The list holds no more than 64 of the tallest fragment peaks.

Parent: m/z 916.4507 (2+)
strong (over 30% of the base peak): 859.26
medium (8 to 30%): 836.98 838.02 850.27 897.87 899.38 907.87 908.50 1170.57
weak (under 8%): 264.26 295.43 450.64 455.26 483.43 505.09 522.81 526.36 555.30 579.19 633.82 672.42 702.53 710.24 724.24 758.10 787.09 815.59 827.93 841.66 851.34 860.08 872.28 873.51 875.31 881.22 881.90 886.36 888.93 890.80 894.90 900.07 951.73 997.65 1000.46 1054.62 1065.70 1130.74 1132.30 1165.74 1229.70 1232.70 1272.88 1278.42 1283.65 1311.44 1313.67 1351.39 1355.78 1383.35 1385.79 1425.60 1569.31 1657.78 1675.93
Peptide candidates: unknown
Measured neutral mass: 1830.887 Da

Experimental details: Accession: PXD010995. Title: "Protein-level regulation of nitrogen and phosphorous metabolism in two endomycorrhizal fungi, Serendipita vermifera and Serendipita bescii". Biological source: Serendipita vermifera MAFF 305830. Sample conditions: method: 2D LC-MS/MS, LTQ Orbitrap. Protein digestion was performed with trypsin. Low-resolution MS/MS; allow 0.5 m/z on fragment masses.